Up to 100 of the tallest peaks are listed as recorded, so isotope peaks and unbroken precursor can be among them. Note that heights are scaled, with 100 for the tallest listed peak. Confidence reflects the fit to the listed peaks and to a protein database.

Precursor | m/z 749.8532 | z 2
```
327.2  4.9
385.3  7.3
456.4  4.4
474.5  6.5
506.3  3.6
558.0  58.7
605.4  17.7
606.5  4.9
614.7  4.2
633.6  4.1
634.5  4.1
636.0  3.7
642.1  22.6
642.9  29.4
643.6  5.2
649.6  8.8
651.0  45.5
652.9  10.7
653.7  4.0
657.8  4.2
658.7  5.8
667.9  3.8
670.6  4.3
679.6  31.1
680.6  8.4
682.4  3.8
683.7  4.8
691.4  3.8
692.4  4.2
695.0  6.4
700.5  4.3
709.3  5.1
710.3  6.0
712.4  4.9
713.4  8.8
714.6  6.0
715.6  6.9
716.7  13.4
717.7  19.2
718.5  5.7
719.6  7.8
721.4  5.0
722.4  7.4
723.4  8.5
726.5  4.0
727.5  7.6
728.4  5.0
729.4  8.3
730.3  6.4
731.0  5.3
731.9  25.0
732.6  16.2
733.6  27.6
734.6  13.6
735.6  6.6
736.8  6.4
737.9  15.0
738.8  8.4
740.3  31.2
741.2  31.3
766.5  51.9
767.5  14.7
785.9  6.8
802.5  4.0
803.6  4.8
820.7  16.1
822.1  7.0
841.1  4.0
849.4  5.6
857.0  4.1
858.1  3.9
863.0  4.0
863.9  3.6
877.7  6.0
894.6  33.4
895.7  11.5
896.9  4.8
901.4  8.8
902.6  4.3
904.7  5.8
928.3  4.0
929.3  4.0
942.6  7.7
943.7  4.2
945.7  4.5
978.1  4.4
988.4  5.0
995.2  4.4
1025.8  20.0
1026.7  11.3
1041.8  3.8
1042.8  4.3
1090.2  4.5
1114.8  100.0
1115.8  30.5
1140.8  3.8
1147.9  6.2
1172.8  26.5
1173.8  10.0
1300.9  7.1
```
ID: VVQFMQSPEYDR
Reliability: 0.99
Alternative assignments: none found
PTMs: none | Monoisotopic mass: 1497.6922 Da | Precursor error: -0.2 ppm
Identified fragments: 456.4 (b4-H2O+) | 474.5 (b4+) | 605.4 (b5+) | 606.5 (b5+ M+1) | 642.1 (y10-H2O++) | 651.0 (y10++) | 679.6 (y5+) | 680.6 (y5+ M+1) | 715.6 (b6-H2O+) | 733.6 (b6+) | 734.6 (b6+ M+1) | 741.2 (prec-H2O++) | 766.5 (y6+) | 767.5 (y6+ M+1) | 802.5 (b7-H2O+) | 803.6 (b7-NH3+) | 820.7 (b7+) | 877.7 (y7-NH3+) | 894.6 (y7+) | 895.7 (y7+ M+1) | 1025.8 (y8+) | 1026.7 (y8+ M+1) | 1172.8 (y9+) | 1173.8 (y9+ M+1) | 1300.9 (y10+)

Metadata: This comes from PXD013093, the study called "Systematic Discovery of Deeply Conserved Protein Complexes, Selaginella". In terms of species, the sample is from Selaginella moellendorffii. Sample conditions: run type: fraction series; material: green tissue; extract: native protein extract, size exclusion chromatography; fraction: SEC fraction 23. The proteins were cleaved with trypsin. The experiment used Orbitrap Fusion Lumos as its mass spectrometer. Low-resolution MS/MS; allow 0.5 m/z on fragment masses.